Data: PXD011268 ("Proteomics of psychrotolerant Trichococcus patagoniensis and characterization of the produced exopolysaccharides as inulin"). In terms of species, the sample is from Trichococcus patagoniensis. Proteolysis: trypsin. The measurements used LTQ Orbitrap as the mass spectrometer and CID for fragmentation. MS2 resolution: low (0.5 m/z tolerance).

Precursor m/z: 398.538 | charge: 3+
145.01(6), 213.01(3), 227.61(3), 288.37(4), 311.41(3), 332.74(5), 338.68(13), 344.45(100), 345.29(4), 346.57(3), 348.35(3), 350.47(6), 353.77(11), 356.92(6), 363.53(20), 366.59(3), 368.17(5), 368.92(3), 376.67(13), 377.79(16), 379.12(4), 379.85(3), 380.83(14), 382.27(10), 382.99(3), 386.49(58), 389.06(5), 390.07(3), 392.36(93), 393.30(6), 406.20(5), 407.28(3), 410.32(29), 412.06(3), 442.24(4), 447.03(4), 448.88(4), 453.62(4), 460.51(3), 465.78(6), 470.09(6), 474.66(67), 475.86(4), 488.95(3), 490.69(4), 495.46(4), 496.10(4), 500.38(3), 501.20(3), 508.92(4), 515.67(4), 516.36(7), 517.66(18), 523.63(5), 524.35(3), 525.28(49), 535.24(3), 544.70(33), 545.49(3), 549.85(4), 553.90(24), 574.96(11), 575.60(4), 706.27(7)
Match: SGTEIMGNRTK
ID confidence: confident
Modifications: none | Molecular formula: C47H84N16O18S | From protein: Protein RecA (recA, A0A2T5ILH1) | Protein positions: 235-245 | Protein's organism: Trichococcus patagoniensis | Measured neutral mass: 1192.592 Da
Identified fragments:
706.27,y(6)
353.77,y(6)++
410.32,y(7)++
474.66,y(8)++
525.28,y(9)++
553.90,y(10)++
145.01,b(2)
338.68,b(7)++
386.49,b(8)-H2O++
392.36,parent-H2O+++